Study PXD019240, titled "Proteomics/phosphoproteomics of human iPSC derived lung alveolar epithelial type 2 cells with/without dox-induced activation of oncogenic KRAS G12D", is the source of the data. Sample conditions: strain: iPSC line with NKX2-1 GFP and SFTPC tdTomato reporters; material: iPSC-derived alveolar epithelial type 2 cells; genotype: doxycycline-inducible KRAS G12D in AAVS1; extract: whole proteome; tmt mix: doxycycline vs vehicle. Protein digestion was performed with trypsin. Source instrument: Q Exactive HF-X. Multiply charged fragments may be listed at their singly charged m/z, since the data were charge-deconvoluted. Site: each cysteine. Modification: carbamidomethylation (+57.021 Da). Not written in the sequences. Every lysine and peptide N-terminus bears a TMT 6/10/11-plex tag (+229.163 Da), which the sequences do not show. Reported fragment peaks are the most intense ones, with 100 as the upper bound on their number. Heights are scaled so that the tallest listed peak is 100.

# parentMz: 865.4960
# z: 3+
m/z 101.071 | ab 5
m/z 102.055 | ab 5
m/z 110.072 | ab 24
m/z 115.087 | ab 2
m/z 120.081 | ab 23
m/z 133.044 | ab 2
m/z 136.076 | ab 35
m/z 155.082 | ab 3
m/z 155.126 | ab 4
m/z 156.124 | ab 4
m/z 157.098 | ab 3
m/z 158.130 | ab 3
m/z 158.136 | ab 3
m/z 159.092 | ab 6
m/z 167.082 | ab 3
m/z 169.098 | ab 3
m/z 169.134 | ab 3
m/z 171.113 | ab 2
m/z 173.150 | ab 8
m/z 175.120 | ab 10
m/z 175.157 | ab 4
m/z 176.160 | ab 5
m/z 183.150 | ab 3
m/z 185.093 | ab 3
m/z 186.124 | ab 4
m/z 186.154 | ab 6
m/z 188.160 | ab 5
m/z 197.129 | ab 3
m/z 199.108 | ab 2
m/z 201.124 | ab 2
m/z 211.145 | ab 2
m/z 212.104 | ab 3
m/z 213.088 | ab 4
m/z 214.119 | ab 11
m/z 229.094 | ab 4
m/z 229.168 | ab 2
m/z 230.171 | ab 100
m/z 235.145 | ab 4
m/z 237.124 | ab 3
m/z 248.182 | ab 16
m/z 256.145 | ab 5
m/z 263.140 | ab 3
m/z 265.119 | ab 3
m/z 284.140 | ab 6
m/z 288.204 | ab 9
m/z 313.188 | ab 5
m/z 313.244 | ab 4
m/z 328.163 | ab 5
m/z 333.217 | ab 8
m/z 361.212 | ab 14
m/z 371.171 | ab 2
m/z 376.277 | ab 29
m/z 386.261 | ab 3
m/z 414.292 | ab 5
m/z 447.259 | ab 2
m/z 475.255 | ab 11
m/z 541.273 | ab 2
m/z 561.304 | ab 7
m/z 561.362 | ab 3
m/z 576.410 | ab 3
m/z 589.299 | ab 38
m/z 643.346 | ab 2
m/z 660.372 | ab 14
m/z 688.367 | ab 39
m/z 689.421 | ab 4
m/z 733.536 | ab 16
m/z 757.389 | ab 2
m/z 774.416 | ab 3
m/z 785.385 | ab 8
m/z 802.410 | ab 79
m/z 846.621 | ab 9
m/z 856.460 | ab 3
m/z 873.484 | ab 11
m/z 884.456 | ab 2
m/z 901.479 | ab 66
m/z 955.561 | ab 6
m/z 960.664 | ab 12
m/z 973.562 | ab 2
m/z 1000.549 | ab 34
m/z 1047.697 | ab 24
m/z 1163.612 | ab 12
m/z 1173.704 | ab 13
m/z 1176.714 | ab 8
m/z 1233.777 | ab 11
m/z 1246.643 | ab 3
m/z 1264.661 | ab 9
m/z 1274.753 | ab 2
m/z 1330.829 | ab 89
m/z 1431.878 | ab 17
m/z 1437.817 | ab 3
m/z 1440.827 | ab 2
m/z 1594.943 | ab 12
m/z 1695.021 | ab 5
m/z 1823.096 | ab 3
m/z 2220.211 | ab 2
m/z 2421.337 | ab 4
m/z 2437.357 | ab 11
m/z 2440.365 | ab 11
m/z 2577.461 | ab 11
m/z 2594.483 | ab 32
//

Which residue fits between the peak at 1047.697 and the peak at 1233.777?
The residue mass of tryptophan (W) is 186.079, which matches the gap of 186.080.

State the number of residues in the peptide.
It has 16 residues.

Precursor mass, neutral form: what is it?
The neutral mass is 2593.466 Da, from (m/z − 1.00728) × 3.

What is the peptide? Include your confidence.
MNNVNVVYTPWSNLKK (0.99)

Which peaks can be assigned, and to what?
230.171: whole tag
1330.829: y7
802.410: b5
901.479: b6
688.367: b4
589.299: b3
136.076: Imm-Y
1000.549: b7
2594.483: parent
376.277: y1
1047.697: y5
1431.878: y8
733.536: y2
361.212: b1
660.372: a4
960.664: y4
1163.612: b8
1594.943: y9
1233.777: y6
873.484: a6
475.255: b2
214.119: int. NV
846.621: y3
1264.661: b9
785.385: b5-NH3
333.217: a1
561.304: a3
955.561: int. PWSNLK
284.140: int. PW
159.092: Imm-W
256.145: int. PW-CO
328.163: int. NNV
313.188: int. VNV
186.124: int. NV-CO
229.094: int. NN
235.145: int. VY-CO
265.119: int. YT
1246.643: b9-H2O
263.140: int. VY
774.416: a5
237.124: int. YT-CO
171.113: int. TP-CO
447.259: a2
884.456: b6-NH3
371.171: int. PWS
199.108: int. TP

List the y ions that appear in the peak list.
y1, y2, y3, y4, y5, y6, y7, y8 and y9.